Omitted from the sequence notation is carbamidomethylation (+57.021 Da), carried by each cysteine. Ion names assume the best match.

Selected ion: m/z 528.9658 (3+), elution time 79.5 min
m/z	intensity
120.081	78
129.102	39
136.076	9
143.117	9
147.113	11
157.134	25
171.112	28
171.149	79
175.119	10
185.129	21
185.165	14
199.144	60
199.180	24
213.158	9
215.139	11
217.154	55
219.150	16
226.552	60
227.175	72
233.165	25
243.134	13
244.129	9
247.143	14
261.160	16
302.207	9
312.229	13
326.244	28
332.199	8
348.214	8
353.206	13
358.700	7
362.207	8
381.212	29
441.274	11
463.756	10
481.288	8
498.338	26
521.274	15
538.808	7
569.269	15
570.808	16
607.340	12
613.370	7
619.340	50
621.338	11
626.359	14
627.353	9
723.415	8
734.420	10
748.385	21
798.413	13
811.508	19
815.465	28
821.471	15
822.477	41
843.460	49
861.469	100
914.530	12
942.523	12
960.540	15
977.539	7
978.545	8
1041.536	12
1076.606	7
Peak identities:
mz,ion
120.081,immonium F
136.076,immonium Y
157.134,a2
175.119,y1
185.129,b2
332.199,b3
463.756,y7++
521.274,y8++
538.808,y9-CH4SO++
570.808,y9++
621.338,y5-CH4SO
627.353,y10++
734.420,y6-CH4SO
798.413,y6
977.539,y8-CH4SO
978.545,y8-CH4SO isotope
1041.536,y8
1076.606,y9-CH4SO
Proposed peptide: IAFLVDKLM(ox)YSLR
Probability correct: 0.99
Monoisotopic mass: 1583.8745 Da
Matched intensity: 20%
Backbone bonds with an ion: 7 of 12
Source protein: Ferrous iron transport protein B (Ferpe_0793, H9UBL6)
Observed mass: 1583.876 Da

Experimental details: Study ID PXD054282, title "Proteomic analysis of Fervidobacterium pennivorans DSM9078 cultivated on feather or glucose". Taxonomy: Fervidobacterium pennivorans DSM 9078. The sample: strain: DSM 9078; genome: CP003260. Peptides were generated by digestion with trypsin. Analysis was carried out on Orbitrap Exploris 480.